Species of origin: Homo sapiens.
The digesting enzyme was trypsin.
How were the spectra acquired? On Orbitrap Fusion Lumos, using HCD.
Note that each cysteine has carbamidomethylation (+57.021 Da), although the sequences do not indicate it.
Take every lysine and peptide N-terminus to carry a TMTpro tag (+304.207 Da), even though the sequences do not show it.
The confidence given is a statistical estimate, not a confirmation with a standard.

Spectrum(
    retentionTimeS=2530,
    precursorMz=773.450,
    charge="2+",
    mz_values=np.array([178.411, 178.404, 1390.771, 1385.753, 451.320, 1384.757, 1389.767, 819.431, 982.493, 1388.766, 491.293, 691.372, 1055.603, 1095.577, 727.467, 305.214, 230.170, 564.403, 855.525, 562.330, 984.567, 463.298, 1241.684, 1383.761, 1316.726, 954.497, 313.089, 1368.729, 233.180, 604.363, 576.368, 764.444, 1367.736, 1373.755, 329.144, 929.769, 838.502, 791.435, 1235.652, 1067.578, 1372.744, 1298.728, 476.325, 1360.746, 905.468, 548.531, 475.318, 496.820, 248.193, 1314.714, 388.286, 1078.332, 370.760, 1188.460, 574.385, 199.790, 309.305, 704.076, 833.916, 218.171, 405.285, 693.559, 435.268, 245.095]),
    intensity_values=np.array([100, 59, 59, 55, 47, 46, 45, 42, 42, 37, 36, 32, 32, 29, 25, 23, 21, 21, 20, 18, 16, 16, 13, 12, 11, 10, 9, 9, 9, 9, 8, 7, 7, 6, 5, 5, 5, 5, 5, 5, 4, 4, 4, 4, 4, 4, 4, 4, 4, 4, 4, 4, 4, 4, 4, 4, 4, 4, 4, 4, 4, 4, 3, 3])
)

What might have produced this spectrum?
WAEQYLK (secure)

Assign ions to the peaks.
451.32,y1 +K
564.40,y2 +L
727.47,y3 +Y
855.53,y4 +Q
984.57,y5 +E
1055.60,y6 +A
491.29,b1 +W
562.33,b2 +A
691.37,b3 +E
819.43,b4 +Q
982.49,b5 +Y
1095.58,b6 +L
838.50,y4-NH3
463.30,a1
791.44,a4
954.50,a5
1067.58,a6
764.44,p-H2O 2+
329.14,AEQ internal
305.21,intact tag

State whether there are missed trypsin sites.
No missed cleavages.

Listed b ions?
b1, b2, b3, b4, b5 and b6.